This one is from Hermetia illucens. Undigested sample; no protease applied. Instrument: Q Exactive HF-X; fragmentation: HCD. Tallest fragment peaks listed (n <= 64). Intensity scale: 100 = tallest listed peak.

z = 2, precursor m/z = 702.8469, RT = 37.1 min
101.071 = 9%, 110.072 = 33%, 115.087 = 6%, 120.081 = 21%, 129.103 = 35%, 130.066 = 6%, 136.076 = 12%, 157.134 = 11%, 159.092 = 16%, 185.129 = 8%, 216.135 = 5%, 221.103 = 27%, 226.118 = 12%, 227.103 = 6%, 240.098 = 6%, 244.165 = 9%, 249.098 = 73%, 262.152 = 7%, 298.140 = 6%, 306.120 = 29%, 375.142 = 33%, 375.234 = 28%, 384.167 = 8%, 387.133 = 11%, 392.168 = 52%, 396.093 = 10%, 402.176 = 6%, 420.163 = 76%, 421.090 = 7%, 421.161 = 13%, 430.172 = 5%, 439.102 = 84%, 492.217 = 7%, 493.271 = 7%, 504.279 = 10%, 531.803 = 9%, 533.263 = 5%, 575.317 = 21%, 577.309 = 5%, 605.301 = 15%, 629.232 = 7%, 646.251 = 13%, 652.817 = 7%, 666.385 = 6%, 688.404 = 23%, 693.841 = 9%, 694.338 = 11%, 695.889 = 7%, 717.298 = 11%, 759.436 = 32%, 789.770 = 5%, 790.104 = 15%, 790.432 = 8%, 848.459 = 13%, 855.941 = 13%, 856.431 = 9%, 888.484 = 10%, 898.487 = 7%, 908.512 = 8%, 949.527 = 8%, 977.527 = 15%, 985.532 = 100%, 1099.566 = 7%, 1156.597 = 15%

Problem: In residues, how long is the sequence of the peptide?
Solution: Length: 13 residues.

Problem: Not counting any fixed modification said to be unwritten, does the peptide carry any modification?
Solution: Yes, it bears cyclisation to pyroglutamate on the N-terminus.

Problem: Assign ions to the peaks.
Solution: {"y2": 262.152, "y3": 375.234, "y4": 504.279, "y5": 575.317, "y6": 688.404, "y7": 759.436, "y8": 888.484, "y9": 985.532, "y9^2+": 493.271, "y10": 1099.566, "y11": 1156.597, "b2": 249.098, "b3": 306.120, "b4": 420.163, "b6": 646.251, "b7": 717.298, "b6-NH3": 629.232, "a2": 221.103, "a4": 392.168, "precursor-H2O^2+": 693.841, "precursor-NH3^2+": 694.338, "AL-CO internal": 157.134, "AL internal": 185.129, "PE internal": 227.103, "PEA internal": 298.140, "imm(Q)": 101.071, "imm(H)": 110.072}

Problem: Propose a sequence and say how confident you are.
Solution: (pyro)-QHGNPEALAEIRS (confidence 99%)

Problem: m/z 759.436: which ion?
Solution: What appears at m/z 759.436 is y7, namely the last 7 residues (ALAEIRS), charge 1+.